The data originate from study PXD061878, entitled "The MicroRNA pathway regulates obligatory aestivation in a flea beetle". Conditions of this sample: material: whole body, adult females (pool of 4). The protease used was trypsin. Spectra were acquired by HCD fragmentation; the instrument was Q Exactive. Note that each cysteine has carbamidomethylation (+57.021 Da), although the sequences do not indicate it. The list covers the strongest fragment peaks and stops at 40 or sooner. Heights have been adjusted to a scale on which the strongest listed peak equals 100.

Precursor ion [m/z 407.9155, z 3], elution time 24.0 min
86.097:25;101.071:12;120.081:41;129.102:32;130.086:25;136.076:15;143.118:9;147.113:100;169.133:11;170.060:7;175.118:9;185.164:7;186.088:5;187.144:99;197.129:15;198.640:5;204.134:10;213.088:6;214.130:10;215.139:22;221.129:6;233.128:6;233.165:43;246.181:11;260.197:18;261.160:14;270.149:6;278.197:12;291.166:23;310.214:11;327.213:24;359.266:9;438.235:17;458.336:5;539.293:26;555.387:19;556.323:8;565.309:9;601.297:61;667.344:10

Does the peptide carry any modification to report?
No modification to report.

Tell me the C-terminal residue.
K, that is, lysine.

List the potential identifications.
GRLPDQPVIVK (confident)

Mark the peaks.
[(86.10, "L/I immonium"), (101.07, "Q immonium"), (129.10, "y1-H2O"), (130.09, "y1-NH3"), (147.11, "y1"), (214.13, "b2"), (246.18, "y2"), (270.15, "b5++"), (278.20, "y5++"), (310.21, "int. PVI"), (327.21, "b3"), (359.27, "y3"), (458.34, "y4"), (539.29, "b5"), (555.39, "y5")]

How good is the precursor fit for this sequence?
Expected m/z 407.9153; deviation +0.5 ppm.

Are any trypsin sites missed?
1, C-terminal to R2.

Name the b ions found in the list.
b2, b3 and b5.

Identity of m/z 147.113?
The peak at m/z 147.113 is y1: the last residue (K), charge 1+.